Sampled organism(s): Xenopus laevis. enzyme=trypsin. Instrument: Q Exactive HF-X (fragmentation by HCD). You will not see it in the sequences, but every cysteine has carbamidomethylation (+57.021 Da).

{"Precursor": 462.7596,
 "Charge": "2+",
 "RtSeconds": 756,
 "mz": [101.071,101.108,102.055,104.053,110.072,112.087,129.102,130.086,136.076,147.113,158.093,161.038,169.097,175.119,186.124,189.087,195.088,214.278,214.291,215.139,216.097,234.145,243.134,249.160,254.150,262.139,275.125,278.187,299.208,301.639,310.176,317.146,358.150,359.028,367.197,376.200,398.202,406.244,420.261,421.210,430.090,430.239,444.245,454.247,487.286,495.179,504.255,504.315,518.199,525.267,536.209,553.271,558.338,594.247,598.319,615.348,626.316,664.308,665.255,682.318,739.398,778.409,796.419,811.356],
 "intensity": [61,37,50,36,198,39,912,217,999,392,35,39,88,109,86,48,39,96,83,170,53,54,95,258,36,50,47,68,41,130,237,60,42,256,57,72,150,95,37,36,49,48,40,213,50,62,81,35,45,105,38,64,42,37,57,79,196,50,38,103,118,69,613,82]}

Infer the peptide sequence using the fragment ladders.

A neutral mass of 923.505 Da follows from the precursor at m/z 462.7596 with charge 2+.

Series: y; read from: C-terminus; start: water plus a proton (19.018):
y1 147.113: +128.095 = K
y2 310.176: +163.063 = Y
y4 525.267: +215.091 = a gap (could be N + T, or Q + S, in either order)
y5 626.316: +101.049 = T
y6 739.398: +113.082 = L/I
y7 796.419: +57.021 = G
Spacing between the final y ion and MH+: 128.09 = K

Starting from a proton (1.007), the b series reads from the N-terminus:
b2 186.124: +185.117 = a gap (could be G + K, in either order)
b3 299.208: +113.084 = L/I
b5 487.286: +188.078 = a gap (could be G + M, or S + T, in either order)
b6 615.348: +128.062 = Q
b7 778.409: +163.061 = Y
Gap between the last b ion and the whole peptide (MH+, less water): 128.09 = K

b 487.286 plus y 525.267 differs from the neutral mass plus two protons by 87.03 = S

KGITSQYK, calculated mass 923.508 Da, is the peptide that was matched. These steps cannot tell L from I.

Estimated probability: 0.99
Matched peaks: 136.076 (Y immonium), 129.102 (y1-H2O+), 796.419 (y7+), 147.113 (y1+), 310.176 (y2+), 130.086 (y1-NH3+), 454.247 (p-NH3++), 626.316 (y5+), 215.139 (internal-IT), 739.398 (y6+), 525.267 (y4+), 169.097 (b2-NH3+), 186.124 (b2+), 615.348 (b6+), 778.409 (b7+), 101.071 (Q immonium), 317.146 (internal-TSQ), 598.319 (b6-NH3+), 216.097 (internal-SQ), 487.286 (b5+), 189.087 (internal-TS), 299.208 (b3+), 101.108 (a1+), 421.210 (y3-NH3+)